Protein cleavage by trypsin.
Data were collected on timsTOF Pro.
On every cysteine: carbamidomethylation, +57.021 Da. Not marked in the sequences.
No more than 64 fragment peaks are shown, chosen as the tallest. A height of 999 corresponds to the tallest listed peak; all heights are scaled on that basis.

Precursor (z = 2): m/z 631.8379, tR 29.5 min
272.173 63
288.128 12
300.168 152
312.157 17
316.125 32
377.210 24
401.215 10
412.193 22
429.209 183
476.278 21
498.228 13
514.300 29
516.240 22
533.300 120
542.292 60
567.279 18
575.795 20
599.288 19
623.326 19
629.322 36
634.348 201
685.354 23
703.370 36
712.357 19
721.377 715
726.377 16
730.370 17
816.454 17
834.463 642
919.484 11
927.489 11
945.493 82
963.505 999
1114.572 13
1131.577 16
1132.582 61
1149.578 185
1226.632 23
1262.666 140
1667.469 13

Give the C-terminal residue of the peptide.
It is arginine (R).

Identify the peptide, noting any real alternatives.
LWELSTGVTTR, high

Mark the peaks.
377.210 y3+, 476.278 y4+, 533.300 y5+, 634.348 y6+, 721.377 y7+, 834.463 y8+, 963.505 y9+, 1149.578 y10+, 300.168 b2+, 429.209 b3+, 542.292 b4+, 629.322 b5+, 730.370 b6+, 703.370 y7-H2O+, 816.454 y8-H2O+, 945.493 y9-H2O+, 1131.577 y10-H2O+, 712.357 b6-H2O+, 272.173 a2+, 401.215 a3+, 514.300 a4+, 623.326 precursor-NH3++, 1262.666 precursor+, 316.125 WE internal, 516.240 WELS internal

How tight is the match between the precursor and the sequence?
Taking 631.8406 as the calculated m/z, the error equals -4.3 ppm.

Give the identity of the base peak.
The peak at m/z 963.505 is the ion y9+, which here means the last 9 residues (ELSTGVTTR), charge 1+.

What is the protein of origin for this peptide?
Guanine nucleotide-binding protein subunit beta-like protein (PDIGIT_LOCUS3301, A0A9W4U5K9), residues 89 to 99.